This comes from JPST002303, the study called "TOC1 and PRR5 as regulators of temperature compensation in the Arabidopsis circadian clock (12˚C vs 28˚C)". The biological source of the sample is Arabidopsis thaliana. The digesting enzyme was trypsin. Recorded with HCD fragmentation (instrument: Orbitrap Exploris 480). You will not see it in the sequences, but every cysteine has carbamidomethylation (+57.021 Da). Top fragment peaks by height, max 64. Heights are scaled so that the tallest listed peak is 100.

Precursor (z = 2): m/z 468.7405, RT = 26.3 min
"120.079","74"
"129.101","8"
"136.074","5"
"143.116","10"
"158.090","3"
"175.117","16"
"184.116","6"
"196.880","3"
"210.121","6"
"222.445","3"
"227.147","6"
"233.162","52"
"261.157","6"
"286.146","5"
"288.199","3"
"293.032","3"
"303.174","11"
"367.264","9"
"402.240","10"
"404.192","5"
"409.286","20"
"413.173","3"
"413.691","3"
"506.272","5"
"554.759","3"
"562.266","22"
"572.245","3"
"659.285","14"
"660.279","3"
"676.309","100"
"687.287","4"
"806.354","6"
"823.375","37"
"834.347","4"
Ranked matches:
1. LFNCVQR - 99%
Elemental formula: C40H65N13O11S
Calculated mass: 935.4647 Da
Precursor error: +1.8 ppm
Bond coverage: 6 of 6
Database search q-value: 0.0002
Measured neutral mass: 935.466 Da
Interpreted peaks: y5 676.309 | imm F 120.079 | a2 233.162 | y6 823.375 | y4 562.266 | y1 175.117 | y5-NH3 659.285 | y2 303.174 | y3 402.240 | y6-NH3 806.354 | b2 261.157 | y2-NH3 286.146 | y1-NH3 158.090